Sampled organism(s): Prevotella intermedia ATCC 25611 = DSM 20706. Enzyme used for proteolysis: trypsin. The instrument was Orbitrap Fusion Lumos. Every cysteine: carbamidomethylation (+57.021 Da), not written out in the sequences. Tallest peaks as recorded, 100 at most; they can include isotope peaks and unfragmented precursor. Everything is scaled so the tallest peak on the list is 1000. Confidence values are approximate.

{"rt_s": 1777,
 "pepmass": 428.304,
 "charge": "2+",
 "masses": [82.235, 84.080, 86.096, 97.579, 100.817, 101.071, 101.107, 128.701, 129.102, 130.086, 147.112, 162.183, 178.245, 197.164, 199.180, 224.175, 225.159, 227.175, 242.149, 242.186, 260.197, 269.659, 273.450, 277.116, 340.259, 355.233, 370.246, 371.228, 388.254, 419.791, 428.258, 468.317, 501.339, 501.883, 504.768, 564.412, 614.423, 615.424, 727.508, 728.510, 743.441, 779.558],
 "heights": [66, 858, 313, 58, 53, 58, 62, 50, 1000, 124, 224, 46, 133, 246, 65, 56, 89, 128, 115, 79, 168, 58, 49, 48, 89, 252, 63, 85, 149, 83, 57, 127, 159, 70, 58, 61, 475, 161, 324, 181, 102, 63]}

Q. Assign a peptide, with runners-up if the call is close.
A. KLLIQIK - confident, 99%

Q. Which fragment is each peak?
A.
- y1, 147.112
- y2, 260.197
- y3, 388.254
- y4, 501.339
- y5, 614.423
- y6, 727.508
- b2, 242.186
- y1-H2O, 129.102
- y1-NH3, 130.086
- y3-H2O, 370.246
- y3-NH3, 371.228
- b2-H2O, 224.175
- b2-NH3, 225.159
- a1, 101.107
- p-NH3^2, 419.791
- internal LLI, 340.259
- internal LIQ, 355.233
- internal LLIQ, 468.317
- immonium K-NH3, 84.080
- immonium L/I, 86.096
- immonium Q, 101.071
- y5 isotope, 615.424
- y6 isotope, 728.510

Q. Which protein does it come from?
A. TonB-dependent receptor (CTM53_06635, A0AAJ3RT09), residues 97 to 103 (not unique: other genes encoding it, 13).

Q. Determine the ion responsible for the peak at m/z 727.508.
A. It is y6 at m/z 727.508: the last 6 residues (LLIQIK), charge 1+.

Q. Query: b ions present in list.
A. b2.

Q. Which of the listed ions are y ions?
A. y1, y2, y3, y4, y5 and y6.